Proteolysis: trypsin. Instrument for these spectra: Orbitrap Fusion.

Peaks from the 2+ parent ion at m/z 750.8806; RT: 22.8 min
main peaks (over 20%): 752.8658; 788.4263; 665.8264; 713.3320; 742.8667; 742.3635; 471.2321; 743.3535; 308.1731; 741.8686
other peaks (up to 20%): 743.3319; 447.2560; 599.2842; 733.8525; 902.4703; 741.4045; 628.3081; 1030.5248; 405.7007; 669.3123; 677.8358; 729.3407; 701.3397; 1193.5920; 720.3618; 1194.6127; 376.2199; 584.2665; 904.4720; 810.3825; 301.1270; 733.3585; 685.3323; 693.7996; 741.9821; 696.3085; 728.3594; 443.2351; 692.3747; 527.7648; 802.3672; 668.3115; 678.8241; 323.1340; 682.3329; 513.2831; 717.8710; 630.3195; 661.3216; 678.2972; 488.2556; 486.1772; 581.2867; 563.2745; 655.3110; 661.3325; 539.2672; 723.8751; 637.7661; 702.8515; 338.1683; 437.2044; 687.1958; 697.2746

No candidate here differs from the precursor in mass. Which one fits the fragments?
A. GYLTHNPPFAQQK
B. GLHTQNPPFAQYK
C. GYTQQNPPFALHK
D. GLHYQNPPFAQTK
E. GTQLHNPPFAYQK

D, GLHYQNPPFAQTK.

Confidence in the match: secure
Peak annotations: y3 376.22, y4 447.26, y7 788.43, y8 902.47, y9 1030.52, y10 1193.59, y11 2+ 665.83, b3 308.17, b4 471.23, b5 599.28, b6 713.33, b7 810.38, b7 2+ 405.70, b9 2+ 527.76, b10 2+ 563.27, b12 2+ 677.84, b5-H2O 581.29, b6-NH3 696.31, b12-NH3 2+ 669.31, a4 443.24, precursor-H2O 2+ 741.87, precursor-NH3 2+ 742.36, HY internal 301.13, precursor-NH3 2+ 13C 742.87